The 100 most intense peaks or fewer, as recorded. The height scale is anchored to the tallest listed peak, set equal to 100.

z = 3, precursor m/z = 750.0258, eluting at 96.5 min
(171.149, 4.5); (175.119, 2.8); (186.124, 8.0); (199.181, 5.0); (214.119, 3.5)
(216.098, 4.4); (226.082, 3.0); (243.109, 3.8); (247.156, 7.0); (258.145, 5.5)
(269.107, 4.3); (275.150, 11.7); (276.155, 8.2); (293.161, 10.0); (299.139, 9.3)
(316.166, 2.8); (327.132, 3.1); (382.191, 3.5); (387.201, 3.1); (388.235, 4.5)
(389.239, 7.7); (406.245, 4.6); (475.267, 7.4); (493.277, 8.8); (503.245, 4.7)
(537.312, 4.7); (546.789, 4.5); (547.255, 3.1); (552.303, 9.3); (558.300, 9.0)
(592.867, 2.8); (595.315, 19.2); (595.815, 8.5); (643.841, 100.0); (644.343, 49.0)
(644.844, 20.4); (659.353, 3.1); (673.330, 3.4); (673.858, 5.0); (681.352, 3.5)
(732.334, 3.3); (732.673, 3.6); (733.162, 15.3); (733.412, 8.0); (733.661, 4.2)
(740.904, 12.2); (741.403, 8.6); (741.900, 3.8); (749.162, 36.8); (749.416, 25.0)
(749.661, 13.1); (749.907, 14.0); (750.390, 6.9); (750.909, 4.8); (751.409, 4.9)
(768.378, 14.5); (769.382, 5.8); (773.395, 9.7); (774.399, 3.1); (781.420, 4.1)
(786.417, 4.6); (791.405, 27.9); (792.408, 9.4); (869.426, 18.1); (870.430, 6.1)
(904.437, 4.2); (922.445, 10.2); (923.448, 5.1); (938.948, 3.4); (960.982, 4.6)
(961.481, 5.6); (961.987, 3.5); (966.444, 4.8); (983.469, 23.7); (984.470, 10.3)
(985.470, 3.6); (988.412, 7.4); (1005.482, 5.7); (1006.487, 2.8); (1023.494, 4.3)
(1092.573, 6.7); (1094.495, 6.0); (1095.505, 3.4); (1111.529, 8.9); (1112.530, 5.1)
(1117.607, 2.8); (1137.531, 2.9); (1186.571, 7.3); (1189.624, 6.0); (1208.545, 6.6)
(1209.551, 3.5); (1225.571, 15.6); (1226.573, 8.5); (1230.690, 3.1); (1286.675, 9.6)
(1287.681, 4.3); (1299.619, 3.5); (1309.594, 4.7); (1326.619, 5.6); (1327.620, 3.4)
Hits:
  (ac)-LHISPSNMTNQNTSEYLEK - fairly high
Modifications: acetylation on the N-terminus
Calculated monoisotopic mass: 2247.0478 Da
Share of listed intensity explained: 39%
Backbone bonds with an ion: 13 of 18
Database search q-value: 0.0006
Observed mass: 2247.056 Da
Residues the ladder does not order: L1-H2, P5-N7, L17-K19
Peak assignments:
ion	m/z
int TN	216.098
int NQ	243.109
y2-H2O	258.145
b2-H2O	275.150
b2	293.161
b7-H2O^2+	387.201
b3-H2O	388.235
y3	389.239
b3	406.245
b4-H2O	475.267
b4	493.277
b9-H2O^2+	503.245
y4	552.303
b6-H2O	659.353
y5	681.352
b13-NH3^2+	732.334
y6	768.378
y6 isotope	769.382
b7-H2O	773.395
b7-H2O isotope	774.399
b7	791.405
b7 isotope	792.408
y7	869.426
y7 isotope	870.430
b8-H2O	904.437
b8	922.445
b8 isotope	923.448
y8-NH3	966.444
y8	983.469
y8 isotope	984.470
y8 2nd isotope	985.470
b9-H2O	1005.482
b9-H2O isotope	1006.487
b9	1023.494
y9-NH3	1094.495
y9-NH3 isotope	1095.505
y9	1111.529
y9 isotope	1112.530
b10	1137.531
y10-NH3	1208.545
y10-NH3 isotope	1209.551
y10	1225.571
y10 isotope	1226.573
y11-NH3	1309.594
y11	1326.619
y11 isotope	1327.620

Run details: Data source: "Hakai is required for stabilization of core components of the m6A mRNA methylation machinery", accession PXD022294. The specimen is from Drosophila melanogaster. Sample conditions: strain: S2R+; material: cells; silac mix: Hakai knockdown (heavy) vs lacZ control knockdown (light), forward. Proteins were subjected to digestion with trypsin. Instrument: Q Exactive Plus, HCD.